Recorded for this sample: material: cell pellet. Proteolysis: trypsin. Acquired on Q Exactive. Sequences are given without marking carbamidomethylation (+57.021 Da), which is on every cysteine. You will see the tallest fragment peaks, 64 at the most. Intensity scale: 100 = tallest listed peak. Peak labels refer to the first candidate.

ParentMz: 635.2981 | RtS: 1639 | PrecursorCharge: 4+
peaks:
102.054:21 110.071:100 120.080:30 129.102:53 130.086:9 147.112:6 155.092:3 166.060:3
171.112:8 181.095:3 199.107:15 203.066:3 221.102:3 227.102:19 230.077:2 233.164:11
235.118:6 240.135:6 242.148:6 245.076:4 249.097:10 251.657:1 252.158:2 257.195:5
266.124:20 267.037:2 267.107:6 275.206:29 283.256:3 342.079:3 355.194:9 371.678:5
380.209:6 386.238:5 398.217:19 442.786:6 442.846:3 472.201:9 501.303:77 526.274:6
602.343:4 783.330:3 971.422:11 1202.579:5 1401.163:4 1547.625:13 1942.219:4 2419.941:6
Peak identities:
  147.112 y1 +K
  275.206 y2 +K
  501.303 y4 +PE
  602.343 y5 +T
  1202.579 y11
  398.217 b3 +FIH
  526.274 b4 +Q
  371.678 b6 2+ +TD
  971.422 b8 +ND
  129.102 y1-H2O
  130.086 y1-NH3
  257.195 y2-H2O
  386.238 y3-H2O
  242.148 y4-H2O 2+
  380.209 b3-H2O
  233.164 a2
  171.112 int. PT-CO
  181.095 int. PT-H2O
  199.107 int. PT
  203.066 int. SD
  227.102 int. PE
  230.077 int. DN
  235.118 int. HP
  245.076 int. DE
  249.097 int. EH-H2O
  266.124 int. HQ
  267.107 int. EH
  355.194 int. PEK
  472.201 int. PTASD
  102.054 imm. E
  110.071 imm. H
  120.080 imm. F
Candidate: FIHQTDNDVEHPTASDETPEKK (90%)
Molecular formula: C108H164N30O41
Calculated mass: 2537.1670 Da
Precursor error: -1.5 ppm
Explained intensity: 89%
Bonds covered: 9 of 21
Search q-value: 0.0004
Neutral mass: 2537.163 Da
Residues whose order the peaks leave open: F1-H3, T5-D6, N7-D8, V9-H11, P12-E17, P19-E20